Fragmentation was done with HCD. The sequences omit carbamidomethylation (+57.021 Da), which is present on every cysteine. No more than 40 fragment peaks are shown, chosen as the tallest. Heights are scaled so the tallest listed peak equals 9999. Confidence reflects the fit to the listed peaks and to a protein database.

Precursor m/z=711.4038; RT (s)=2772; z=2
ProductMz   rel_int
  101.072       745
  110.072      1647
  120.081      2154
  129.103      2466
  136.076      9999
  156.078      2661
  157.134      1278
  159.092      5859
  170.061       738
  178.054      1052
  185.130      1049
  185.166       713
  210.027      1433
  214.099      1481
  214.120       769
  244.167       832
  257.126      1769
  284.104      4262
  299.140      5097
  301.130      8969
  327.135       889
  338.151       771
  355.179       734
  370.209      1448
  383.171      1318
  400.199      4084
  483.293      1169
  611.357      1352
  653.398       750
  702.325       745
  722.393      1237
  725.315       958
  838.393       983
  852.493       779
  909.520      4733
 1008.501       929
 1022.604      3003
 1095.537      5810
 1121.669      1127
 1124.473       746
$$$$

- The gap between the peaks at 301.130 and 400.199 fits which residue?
  The gap comes to 99.069. The residue that fits is valine (V), residue mass 99.068.

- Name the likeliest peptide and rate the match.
  1. WNVLGLQGALLTH: 0.99

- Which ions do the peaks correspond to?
  - imm(Q), 101.07
- imm(H), 110.07
- y1, 156.08
- internal-AL-CO, 157.13
- imm(W), 159.09
- internal-AL, 185.13
- internal-NV, 214.12
- y2, 257.13
- b2-NH3, 284.10
- b2, 301.13
- y3, 370.21
- b3-NH3, 383.17
- b3, 400.20
- y4, 483.29
- y6, 611.36
- y7-NH3, 722.39
- y8, 852.49
- y9, 909.52
- y10, 1022.60
- y11, 1121.67

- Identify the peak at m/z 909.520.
  For m/z 909.520, the assignment is y9: the last 9 residues (GLQGALLTH), charge 1+.

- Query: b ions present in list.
  b2 and b3.

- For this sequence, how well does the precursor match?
  theoretical_mz=711.3986; error=+7.3 ppm.

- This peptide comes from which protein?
  Double-stranded RNA-specific adenosine deaminase (ADAR, P55265), residues 1043 to 1055.